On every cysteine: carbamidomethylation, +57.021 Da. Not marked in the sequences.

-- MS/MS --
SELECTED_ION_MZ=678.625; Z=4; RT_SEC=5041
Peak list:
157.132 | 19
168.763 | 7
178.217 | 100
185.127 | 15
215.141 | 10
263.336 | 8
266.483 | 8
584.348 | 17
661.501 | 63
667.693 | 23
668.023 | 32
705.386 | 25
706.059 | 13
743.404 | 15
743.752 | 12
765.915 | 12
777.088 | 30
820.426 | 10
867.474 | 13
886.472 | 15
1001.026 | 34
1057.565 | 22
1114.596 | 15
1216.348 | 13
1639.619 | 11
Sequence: IAAQTLLGTAK(gg)MLLHEGQHPAQLR
Assignment confidence: low
Marked peaks:
- y5, 584.348
- y14^2+, 886.472
- y17^2+, 1001.026
- y17^3+, 667.693
- y18^2+, 1057.565
- y18^3+, 705.386
- b2, 185.127
- a2, 157.132
- y17^3+ isotope, 668.023

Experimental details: In terms of species, the sample is from Homo sapiens. Sample details: strain: HEK293T; material: cells; genotype: mysterin wild type overexpression; extract: K-ε-GG ubiquitin remnant peptide enrichment. Protein digestion was performed with trypsin. For these measurements the instrument was Orbitrap Fusion Lumos and fragmentation was done by HCD.